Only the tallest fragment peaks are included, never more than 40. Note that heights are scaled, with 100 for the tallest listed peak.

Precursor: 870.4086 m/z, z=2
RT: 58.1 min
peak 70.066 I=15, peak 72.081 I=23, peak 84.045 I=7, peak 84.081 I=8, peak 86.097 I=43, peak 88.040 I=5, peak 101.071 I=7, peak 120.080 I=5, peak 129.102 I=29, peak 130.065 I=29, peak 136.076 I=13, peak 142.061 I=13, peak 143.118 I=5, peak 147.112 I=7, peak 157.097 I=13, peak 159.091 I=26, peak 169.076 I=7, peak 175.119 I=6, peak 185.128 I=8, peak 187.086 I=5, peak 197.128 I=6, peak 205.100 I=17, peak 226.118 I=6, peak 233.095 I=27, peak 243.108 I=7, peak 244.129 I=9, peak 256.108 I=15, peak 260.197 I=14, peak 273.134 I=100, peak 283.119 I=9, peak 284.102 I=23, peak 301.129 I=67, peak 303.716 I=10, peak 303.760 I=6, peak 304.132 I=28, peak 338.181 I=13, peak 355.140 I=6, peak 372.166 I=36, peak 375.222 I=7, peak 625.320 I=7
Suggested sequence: NWATGEVLEDSYDKL - 75%; something else - 25%
Neutral mass: 1738.803 Da
Annotated peaks:
| m/z | ion |
|---|---|
| 260.20 | y(2) |
| 375.22 | y(3) |
| 625.32 | y(5) |
| 301.13 | b(2) |
| 372.17 | b(3) |
| 283.12 | b(2)-H2O |
| 284.10 | b(2)-NH3 |
| 355.14 | b(3)-NH3 |
| 273.13 | a(2) |
| 244.13 | internal DK |
| 72.08 | imm V |
| 84.05 | imm E-H2O |
| 84.08 | imm K-NH3 |
| 86.10 | imm L/I |
| 88.04 | imm D |
| 136.08 | imm Y |
| 159.09 | imm W |

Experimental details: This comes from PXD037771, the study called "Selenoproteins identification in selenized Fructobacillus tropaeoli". Derived from Fructobacillus tropaeoli. The sample: strain: CRL 2034; material: cell-free extract; medium: MRSf; time: 24 h growth; extract: size-exclusion chromatography selenium peak fraction, trypsin digest. Cleavage enzyme: trypsin. Precursors were fragmented using HCD; instrument: Q Exactive HF.